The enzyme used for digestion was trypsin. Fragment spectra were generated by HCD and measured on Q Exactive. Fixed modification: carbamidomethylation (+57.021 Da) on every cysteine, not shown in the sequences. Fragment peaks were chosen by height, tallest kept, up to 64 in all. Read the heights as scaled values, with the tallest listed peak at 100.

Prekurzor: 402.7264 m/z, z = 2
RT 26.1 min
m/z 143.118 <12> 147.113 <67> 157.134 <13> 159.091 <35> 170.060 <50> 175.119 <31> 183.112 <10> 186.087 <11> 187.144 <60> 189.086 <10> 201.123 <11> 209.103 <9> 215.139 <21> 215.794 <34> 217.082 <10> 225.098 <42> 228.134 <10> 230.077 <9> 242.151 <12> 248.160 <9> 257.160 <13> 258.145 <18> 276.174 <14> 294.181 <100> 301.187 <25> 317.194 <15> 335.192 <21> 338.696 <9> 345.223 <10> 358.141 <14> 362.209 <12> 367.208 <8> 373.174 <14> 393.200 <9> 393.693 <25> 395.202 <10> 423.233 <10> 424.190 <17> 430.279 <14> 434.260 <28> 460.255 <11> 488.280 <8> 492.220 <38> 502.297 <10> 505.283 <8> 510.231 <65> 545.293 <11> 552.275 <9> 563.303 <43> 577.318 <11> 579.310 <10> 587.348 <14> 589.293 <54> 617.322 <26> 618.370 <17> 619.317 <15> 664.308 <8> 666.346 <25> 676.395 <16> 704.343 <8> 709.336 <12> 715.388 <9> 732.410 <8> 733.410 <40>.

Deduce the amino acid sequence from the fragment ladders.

Precursor neutral mass is 803.438 Da (m/z 402.7264, charge state 2+).

In the y series, reading runs from the C-terminus and begins at water plus a proton (19.018):
y1 147.113: +128.095 = K
y2 248.160: +101.047 = T
y3 335.192: +87.032 = S
y4 434.260: +99.068 = V
y5 563.303: +129.043 = E
y7 733.410: +170.107 = a gap that fits A + V, or G + L/I (order open)
From the last y ion to the whole peptide (MH+): 71.04 = A

From these steps alone: A[gap 170.107]EVSTK.

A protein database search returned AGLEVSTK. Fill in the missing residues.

GL accounts for the 170.107 gap (calc. 170.106).
Total: 803.439 Da calculated, 803.438 Da from the precursor.

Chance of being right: 99%
Identified fragments: y1 147.113, y2 248.160, y3 335.192, y4 434.260, y5 563.303, y6 2+ 338.696, y7 733.410, y7 2+ 367.208, b3 242.151, y5-H2O 545.293